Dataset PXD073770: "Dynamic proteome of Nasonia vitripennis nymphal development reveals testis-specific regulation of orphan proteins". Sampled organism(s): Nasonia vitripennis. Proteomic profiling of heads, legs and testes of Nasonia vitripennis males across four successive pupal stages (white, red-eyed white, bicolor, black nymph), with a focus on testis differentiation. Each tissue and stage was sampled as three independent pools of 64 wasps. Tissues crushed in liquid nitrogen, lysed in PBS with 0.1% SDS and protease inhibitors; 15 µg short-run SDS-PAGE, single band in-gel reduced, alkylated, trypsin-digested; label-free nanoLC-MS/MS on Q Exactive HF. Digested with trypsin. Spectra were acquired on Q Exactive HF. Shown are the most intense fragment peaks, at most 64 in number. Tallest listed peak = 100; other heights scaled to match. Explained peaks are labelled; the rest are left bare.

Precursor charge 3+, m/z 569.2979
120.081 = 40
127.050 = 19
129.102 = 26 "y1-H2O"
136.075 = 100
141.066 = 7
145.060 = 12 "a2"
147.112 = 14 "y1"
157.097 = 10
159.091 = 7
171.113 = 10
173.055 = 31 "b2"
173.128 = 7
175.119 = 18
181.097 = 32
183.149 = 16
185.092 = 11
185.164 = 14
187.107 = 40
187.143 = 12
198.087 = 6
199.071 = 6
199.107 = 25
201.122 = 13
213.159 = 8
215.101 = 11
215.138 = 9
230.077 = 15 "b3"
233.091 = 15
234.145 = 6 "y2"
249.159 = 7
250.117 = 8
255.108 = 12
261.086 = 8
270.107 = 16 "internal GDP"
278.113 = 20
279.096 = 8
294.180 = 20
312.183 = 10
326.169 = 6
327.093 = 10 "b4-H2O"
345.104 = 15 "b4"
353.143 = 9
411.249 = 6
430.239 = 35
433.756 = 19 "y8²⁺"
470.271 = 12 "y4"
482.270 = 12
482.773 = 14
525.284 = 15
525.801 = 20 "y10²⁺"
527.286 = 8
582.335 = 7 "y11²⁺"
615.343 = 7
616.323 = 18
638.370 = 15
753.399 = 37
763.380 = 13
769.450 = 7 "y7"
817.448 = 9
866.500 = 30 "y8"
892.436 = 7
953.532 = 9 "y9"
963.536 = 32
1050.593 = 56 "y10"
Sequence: GDGDPTIPSPSLVHVSK - very strong
Modifications: none; Formula: C74H120N20O26; Matched intensity: 28%; Bond coverage: 11 of 16; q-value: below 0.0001; Order taken from the database: G1-D2, P5-T6, S11-V13, H14-V15
Likely also present: YNYDGQPIDINVHR/3 at m/z 568.61, with y1 175.119, b2 278.113, y3 411.249, y4 525.284, y5 638.370, y6 753.399, y8 963.536